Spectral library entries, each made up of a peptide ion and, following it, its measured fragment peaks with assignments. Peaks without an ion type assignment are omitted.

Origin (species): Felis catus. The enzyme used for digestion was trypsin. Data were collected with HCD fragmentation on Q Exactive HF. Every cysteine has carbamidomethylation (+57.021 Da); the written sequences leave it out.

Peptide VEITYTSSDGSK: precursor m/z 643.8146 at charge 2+
<pre>
102.055;11 "imm(E)"
129.102;31 "y1-18"
136.076;9 "imm(Y)"
147.113;11 "y1"
187.144;7 "int(IT-28)"
197.127;7 "int(IT-18)"
201.123;83 "a2"
215.140;20 "int(IT)"
229.118;100 "b2"
234.144;7 "y2"
265.120;6 "int(TY)"
291.166;34 "y3"
406.194;11 "y4"
580.256;21 "y6"
681.303;13 "y7"
844.367;34 "y8"
945.410;30 "y9"
1058.488;7 "y10"
</pre>
Match probability: 99%

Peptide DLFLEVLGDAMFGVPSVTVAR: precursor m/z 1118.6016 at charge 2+
<pre>
167.082;6 "int(PS-18)"
169.099;9 "int(SV-18)"
171.113;9 "int(LG)"
175.119;48 "y1"
185.091;8 "int(PS)"
185.164;6 "int(VL-28)"
187.108;7 "int(SV)"
201.124;31 "a2"
213.159;10 "int(VL)"
215.138;10 "int(LE-28)"
229.119;46 "b2"
233.165;19 "int(LF-28)"
243.135;21 "int(LE)"
244.093;10 "int(GDA)"
246.155;7 "y2"
254.152;5 "int(GVP)"
261.160;21 "int(LF)"
286.140;9 "int(LGD)"
342.202;5 "int(LEV)"
345.223;17 "y3"
376.188;43 "b3"
390.203;6 "int(FLE)"
399.224;10 "int(EVLG)"
446.273;7 "y4"
471.256;5 "b4-18"
484.275;5 "int(PSVTV)"
489.271;23 "b4"
618.312;25 "b5"
712.400;6 "y7-17"
717.375;9 "b6"
729.429;100 "y7"
885.514;28 "y9"
1032.581;29 "y10"
1163.620;24 "y11"
1234.653;28 "y12"
1349.679;10 "y13"
1406.709;56 "y14"
1519.786;29 "y15"
1618.844;9 "y16"
1747.892;8 "y17"
</pre>
Match probability: 99%

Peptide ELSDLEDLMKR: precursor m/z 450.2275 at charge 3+
<pre>
102.055;69 "a1"
104.053;28 "imm(M)"
112.087;10 "imm(R-17)"
157.109;3 "y1-18"
158.093;22 "y1-17"
175.119;100 "y1"
215.139;49 "a2"
225.124;14 "b2-18"
243.133;16 "b2"
274.174;4 "y4(2+)"
286.188;3 "y2-17"
303.214;9 "y2"
331.684;4 "y5(2+)"
358.164;8 "int(DLE)"
387.203;17 "y6-18(2+)"
396.208;12 "y6(2+)"
434.259;15 "y3"
452.749;16 "y7(2+)"
510.265;5 "y8(2+)"
547.342;23 "y4"
553.779;5 "y9(2+)"
662.365;34 "y5"
773.395;4 "y6-18"
791.409;32 "y6"
904.487;9 "y7"
</pre>
Match probability: 99%

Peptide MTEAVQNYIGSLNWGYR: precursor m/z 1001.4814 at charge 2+
<pre>
158.093;17 "y1-17"
159.092;45 "imm(W)"
175.119;100 "y1"
205.100;15 "a2"
215.085;18 "b2-18"
233.095;14 "b2"
362.138;26 "b3"
433.174;15 "b4"
727.350;30 "y12-17(2+)"
952.467;90 "y8"
1065.548;61 "y9"
1228.602;42 "y10"
1342.655;41 "y11"
1453.687;16 "y12-17"
1470.709;48 "y12"
</pre>
Match probability: 99%

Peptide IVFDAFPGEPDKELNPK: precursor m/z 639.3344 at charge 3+
<pre>
101.108;3 "imm(K)"
102.055;20 "imm(E)"
120.081;100 "imm(F)"
129.102;55 "y1-18"
130.087;24 "y1-17"
147.113;39 "y1"
185.165;74 "a2"
213.160;21 "b2"
226.155;7 "y2-18"
244.166;21 "y2"
284.124;17 "int(PGE)"
334.141;35 "int(FDA)"
341.182;9 "y3-17"
358.210;5 "y3"
470.758;7 "y8(2+)"
612.317;21 "y11(2+)"
697.351;8 "int(PDKELN)"
728.437;3 "y6"
940.507;16 "y8"
1126.577;3 "y10"
1223.630;13 "y11"
</pre>
Match probability: 99%